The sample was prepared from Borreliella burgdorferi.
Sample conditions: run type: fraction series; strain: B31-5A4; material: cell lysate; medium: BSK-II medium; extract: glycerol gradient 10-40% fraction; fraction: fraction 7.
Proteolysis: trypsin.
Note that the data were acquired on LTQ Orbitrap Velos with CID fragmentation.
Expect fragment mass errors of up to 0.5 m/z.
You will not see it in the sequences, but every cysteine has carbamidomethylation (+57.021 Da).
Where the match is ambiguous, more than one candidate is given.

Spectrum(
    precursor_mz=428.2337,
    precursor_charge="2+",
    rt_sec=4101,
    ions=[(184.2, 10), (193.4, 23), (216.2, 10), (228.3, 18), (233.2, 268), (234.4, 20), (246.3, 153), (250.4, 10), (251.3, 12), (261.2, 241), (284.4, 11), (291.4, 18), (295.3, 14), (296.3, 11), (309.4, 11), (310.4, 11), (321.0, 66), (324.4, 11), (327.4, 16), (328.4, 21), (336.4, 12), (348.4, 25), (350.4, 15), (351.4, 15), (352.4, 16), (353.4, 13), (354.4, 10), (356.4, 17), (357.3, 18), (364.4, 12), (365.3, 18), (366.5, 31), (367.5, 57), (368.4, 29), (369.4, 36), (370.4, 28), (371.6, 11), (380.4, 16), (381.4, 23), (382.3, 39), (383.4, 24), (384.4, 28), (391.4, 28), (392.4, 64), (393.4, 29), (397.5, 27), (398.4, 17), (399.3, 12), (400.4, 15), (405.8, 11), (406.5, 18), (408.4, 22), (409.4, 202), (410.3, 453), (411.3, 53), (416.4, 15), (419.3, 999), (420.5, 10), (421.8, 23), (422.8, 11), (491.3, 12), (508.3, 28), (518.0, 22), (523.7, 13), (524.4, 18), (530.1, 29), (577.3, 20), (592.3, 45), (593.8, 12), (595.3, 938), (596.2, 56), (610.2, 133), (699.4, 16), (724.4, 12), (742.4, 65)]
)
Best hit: LFSFDVK [0.80]
Measured neutral mass: 854.453 Da
Fragment ions:
233.2  a2
246.3  y2
261.2  b2
419.3  parent-H2O^2
508.3  y4
577.3  y5-H2O
592.3  b5-H2O
595.3  y5
596.2  y5 iso1
610.2  b5
742.4  y6